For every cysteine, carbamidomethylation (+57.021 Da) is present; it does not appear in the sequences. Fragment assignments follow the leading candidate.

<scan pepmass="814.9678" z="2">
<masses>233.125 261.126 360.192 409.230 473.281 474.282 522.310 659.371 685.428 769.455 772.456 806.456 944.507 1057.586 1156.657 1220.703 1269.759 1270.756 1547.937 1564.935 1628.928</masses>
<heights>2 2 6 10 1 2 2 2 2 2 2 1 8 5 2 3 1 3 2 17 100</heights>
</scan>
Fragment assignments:
ion	m/z
y(3) +PHR	409.230
y(4) +I	522.310
y(5) +H	659.371
y(6) +L	772.456
y(8) +GD	944.507
y(9) +L	1057.586
y(10) +V	1156.657
b(2) +M(+15.99)L	261.126
b(3) +V	360.192
b(4) +L	473.281
b(6) +VL	685.428
b(11)	1220.703
parent-NH3 2+	806.456
parent	1628.928
Best hit: M(+15.99)LVLVLGDLHIPHR
Match probability: 99%
Lower-ranked matches: n/a
Mass error: -1.3 ppm
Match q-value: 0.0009
From protein: Vacuolar protein sorting-associated protein 29 (Vps29, Q9QZ88)
Location: 1-14
Measured neutral mass: 1627.921 Da

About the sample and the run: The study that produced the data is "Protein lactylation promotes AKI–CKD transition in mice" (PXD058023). Source species: Mus musculus. Conditions of this sample: material: kidney. Cleavage enzyme: trypsin. Instrument of acquisition: timsTOF Pro. These are deconvoluted peaks, so an ion of higher charge, the precursor included, can appear at its 1+ m/z.